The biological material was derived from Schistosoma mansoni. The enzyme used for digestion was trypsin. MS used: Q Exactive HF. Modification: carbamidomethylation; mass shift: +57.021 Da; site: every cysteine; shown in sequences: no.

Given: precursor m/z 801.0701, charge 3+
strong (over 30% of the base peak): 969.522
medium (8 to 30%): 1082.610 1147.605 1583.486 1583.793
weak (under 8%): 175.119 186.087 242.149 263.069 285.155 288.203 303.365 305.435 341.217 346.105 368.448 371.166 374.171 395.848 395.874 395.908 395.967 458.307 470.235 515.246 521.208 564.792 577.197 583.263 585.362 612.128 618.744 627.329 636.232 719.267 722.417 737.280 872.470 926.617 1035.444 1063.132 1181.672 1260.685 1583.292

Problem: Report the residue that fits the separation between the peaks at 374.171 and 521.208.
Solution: They sit 147.037 apart, and that matches methionine (M) with oxidation (residue mass 147.035).

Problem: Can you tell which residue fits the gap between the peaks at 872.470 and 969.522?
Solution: Taking the difference yields 97.052, in agreement with proline (P), residue mass 97.053.

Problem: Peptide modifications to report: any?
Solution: Yes, this peptide has cyclisation to pyroglutamate on the N-terminus and oxidation on M4.

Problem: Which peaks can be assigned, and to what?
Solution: y1 = 175.119, y2 = 288.203, y4 = 458.307, y8 = 872.470, y9 = 969.522, y10 = 1082.610, y11 = 1181.672, b3 = 374.171, b4 = 521.208, b5 = 636.232, b6 = 737.280, b9 = 1035.444, b6-H2O = 719.267, internal NA = 186.087, internal M[Oxidation]D = 263.069, internal GQV = 285.155, internal NAGQ = 371.166, internal PGYGHA = 583.263

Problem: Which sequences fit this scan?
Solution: [Gln->pyro-Glu]-QYVM[Oxidation]DTLNAGQVIPGYGHAVLR (confident)
Probably mixed in: QLVLPNVDYGIITR (2+, m/z 800.96): b2 = 242.149, b3 = 341.217, y6 = 722.417, y10 = 1147.605, y11 = 1260.685